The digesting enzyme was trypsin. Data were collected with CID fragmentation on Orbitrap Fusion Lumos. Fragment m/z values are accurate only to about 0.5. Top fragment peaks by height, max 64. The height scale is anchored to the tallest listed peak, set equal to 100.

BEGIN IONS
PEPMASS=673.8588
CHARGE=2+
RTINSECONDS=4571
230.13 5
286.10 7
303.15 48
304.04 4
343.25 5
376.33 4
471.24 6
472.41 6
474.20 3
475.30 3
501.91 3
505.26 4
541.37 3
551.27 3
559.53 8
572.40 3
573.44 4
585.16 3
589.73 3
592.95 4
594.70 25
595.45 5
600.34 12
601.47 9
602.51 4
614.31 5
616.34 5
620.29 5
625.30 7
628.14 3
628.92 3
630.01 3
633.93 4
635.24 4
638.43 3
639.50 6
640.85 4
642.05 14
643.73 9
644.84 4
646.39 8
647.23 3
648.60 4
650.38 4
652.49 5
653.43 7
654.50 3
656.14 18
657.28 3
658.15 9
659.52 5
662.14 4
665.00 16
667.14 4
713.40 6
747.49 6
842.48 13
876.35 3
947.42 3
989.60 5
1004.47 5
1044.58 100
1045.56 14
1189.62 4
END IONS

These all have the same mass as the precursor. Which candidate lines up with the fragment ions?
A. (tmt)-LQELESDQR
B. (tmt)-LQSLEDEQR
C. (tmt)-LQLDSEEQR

A fits best.

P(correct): 0.99
Assignments: 303.15 y2; 505.26 y4; 747.49 y6; 876.35 y7; 1004.47 y8; 343.25 b1; 471.24 b2; 600.34 b3; 713.40 b4; 842.48 b5; 1044.58 b7; 286.10 y2-NH3; 616.34 y5-H2O; 572.40 a3; 665.00 precursor-H2O++; 1045.56 b7 13C